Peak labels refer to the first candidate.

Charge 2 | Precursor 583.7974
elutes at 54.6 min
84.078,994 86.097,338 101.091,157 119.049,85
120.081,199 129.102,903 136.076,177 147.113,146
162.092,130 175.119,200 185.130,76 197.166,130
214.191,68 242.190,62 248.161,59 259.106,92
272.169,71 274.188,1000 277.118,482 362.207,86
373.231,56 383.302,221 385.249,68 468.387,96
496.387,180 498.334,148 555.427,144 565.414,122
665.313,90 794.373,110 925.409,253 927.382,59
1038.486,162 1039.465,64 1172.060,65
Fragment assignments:
| m/z | ion |
|---|---|
| 175.119 | y1 |
| 274.188 | y2 |
| 665.313 | y5 |
| 794.373 | y6 |
| 925.409 | y7 |
| 1038.486 | y8 |
| 242.190 | b2 |
| 373.231 | b3 |
| 214.191 | a2 |
| 86.097 | imm L/I |
| 120.081 | imm F |
Match: KLMEEFDVR
Assignment confidence: near certain
Elemental formula: C51H83N13O16S; Calculated monoisotopic mass: 1165.5801 Da; Precursor error: +0.1 ppm; Explained intensity: 35%; Bonds covered: 6 of 8; Taxon: Streptococcus pneumoniae; Observed mass: 1165.580 Da; Stretches of unproven order: E5-D7

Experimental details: The sample analysed here came from Streptococcus pneumoniae TIGR4. Sample conditions: strain: TIGR4; material: purified 70S ribosome; genotype: wild type; extract: in-gel trypsin digest, three gel slices. Digestion enzyme: trypsin. The instrument used was Q Exactive HF.